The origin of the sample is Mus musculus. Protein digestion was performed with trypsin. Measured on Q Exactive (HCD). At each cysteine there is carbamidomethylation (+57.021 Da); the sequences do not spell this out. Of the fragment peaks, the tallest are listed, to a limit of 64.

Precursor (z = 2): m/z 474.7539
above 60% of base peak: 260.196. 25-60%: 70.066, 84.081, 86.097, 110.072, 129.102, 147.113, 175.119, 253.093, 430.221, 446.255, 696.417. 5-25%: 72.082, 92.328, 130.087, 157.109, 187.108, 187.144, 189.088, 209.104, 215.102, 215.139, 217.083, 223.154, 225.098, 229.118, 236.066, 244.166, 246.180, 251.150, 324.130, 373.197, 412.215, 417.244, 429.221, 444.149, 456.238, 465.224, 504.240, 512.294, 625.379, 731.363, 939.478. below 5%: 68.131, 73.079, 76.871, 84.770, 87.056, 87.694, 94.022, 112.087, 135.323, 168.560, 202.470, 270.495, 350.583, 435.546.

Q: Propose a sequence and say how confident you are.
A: DHAILHSR (confident)

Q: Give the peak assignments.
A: Imm-L/I 86.097, Imm-H 110.072, Imm-R-17 112.087, y1-18 157.109, y1 175.119, a2 225.098, b2 253.093, b3 324.130, y7^2 417.244, y4 512.294, y5 625.379, y6 696.417

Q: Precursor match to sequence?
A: The calculated m/z comes out at 474.7541, for an error of -0.5 ppm.

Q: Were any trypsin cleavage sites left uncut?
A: None present.

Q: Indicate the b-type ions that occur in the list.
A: b2 and b3.